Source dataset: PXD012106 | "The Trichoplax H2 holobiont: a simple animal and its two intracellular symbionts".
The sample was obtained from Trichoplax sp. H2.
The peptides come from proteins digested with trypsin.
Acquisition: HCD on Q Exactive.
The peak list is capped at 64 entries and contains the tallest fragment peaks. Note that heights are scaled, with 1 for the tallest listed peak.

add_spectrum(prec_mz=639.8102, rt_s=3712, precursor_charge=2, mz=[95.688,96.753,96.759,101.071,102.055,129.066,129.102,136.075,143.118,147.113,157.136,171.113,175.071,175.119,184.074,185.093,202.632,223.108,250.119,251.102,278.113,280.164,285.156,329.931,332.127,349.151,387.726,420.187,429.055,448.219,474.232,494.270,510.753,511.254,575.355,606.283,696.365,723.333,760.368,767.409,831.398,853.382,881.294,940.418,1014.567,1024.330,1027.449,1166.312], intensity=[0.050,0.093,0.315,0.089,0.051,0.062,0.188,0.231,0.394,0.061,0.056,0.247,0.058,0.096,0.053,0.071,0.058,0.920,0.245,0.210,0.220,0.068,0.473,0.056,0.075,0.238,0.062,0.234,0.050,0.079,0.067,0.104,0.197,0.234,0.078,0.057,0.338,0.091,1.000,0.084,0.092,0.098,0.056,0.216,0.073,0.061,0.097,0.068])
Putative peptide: AVNYAPGPM[Oxidation]NTK
Est. probability: 99%
Other candidates: none in contention
Formula: C55H87N15O18S
Error: -1.2 ppm
Intensity explained: 42%
Bonds covered: 5 of 11
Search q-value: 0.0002
From protein: Sepiapterin reductase (TRIADDRAFT_58441, B3S2B2)
Fragment annotation: {"y7": 760.368, "b3": 285.156, "a2": 143.118, "y7-CH4SO": 696.365, "b2": 171.113, "int(NYA)": 349.151, "Y immonium": 136.075, "y1-H2O": 129.102, "y8": 831.398, "y8-CH4SO": 767.409, "b4": 448.219, "y1": 147.113}